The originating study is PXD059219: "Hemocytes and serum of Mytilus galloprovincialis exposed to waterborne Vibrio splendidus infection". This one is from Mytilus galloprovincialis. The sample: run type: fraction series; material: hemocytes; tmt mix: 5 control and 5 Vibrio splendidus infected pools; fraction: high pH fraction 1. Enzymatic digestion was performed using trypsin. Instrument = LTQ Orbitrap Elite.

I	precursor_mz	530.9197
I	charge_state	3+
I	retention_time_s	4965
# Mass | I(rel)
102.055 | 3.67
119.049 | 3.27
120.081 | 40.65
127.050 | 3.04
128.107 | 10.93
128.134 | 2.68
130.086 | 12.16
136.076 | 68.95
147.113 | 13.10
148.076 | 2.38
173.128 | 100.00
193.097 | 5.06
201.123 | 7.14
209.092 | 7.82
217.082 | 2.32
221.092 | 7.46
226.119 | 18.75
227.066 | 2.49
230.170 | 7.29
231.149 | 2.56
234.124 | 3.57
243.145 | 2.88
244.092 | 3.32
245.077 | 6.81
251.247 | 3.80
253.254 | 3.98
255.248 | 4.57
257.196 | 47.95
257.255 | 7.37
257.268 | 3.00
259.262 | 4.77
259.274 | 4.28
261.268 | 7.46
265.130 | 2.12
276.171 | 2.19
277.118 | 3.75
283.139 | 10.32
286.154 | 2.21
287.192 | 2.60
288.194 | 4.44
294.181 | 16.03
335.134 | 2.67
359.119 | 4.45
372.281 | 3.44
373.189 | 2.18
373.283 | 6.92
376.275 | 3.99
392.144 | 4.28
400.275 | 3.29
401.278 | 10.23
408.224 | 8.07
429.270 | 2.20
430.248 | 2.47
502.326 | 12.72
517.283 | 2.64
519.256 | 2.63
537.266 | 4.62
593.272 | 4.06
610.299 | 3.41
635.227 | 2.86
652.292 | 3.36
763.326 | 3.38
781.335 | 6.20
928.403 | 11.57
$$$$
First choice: SIYGNKFEDENFK [99%]
Modifications: none
Mass error: +0.7 ppm
Protein: Peptidyl-prolyl cis-trans isomerase (MGAL_10B026660, A0A8B6BIH5)
Species: Mytilus galloprovincialis
Explained peaks:
imm. E: 102.055
imm. F: 120.081
y1-NH3: 130.086
imm. Y: 136.076
y1: 147.113
a2: 173.128
internal YG-CO: 193.097
b2: 201.123
internal ED-CO: 217.082
internal YG: 221.092
internal ED-H2O: 227.066
internal NK: 243.145
internal EN: 244.092
internal ED: 245.077
y2-H2O: 276.171
internal FE: 277.118
y2: 294.181
internal YGN: 335.134
internal DEN: 359.119
internal FED: 392.144
y3: 408.224
y4-H2O: 519.256
y4: 537.266
y5: 652.292
y6-H2O: 763.326
y6: 781.335
y7: 928.403